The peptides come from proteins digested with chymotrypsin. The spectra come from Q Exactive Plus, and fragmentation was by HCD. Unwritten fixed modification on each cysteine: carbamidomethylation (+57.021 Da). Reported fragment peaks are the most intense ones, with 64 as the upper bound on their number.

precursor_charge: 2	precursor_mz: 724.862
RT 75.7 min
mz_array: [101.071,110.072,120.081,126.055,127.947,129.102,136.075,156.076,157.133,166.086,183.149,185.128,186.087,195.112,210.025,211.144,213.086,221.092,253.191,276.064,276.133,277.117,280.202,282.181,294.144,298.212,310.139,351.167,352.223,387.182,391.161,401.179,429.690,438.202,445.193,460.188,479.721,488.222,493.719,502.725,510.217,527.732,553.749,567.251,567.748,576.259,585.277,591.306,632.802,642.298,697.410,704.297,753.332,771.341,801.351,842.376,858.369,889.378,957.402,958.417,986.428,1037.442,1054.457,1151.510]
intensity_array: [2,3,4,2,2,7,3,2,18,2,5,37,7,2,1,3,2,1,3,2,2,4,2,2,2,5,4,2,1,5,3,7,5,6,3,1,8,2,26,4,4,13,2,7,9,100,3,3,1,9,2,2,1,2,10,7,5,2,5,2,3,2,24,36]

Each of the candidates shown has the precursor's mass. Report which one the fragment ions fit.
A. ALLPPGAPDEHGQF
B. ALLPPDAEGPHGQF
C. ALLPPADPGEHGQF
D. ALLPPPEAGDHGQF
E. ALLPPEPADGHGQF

B fits best.

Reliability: 99%
Identified fragments:
y1 166.086
y2 294.144
y3 351.167
y4 488.222
y5 585.277
y6 642.298
y7 771.341
y8 842.376
y9 957.402
y10 1054.457
y10(2+) 527.732
y11 1151.510
y11(2+) 576.259
y12(2+) 632.802
b2 185.128
b3 298.212
y2-H2O 276.133
y2-NH3 277.117
y7-H2O 753.332
y11-H2O(2+) 567.251
y11-NH3(2+) 567.748
b3-H2O 280.202
a2 157.133
internal LP-CO 183.149
internal GQ 186.087
internal PP 195.112
internal LP 211.144
internal PD 213.086
internal PPD 310.139
internal PPDAE 510.217
imm Q 101.071
imm H 110.072
imm F 120.081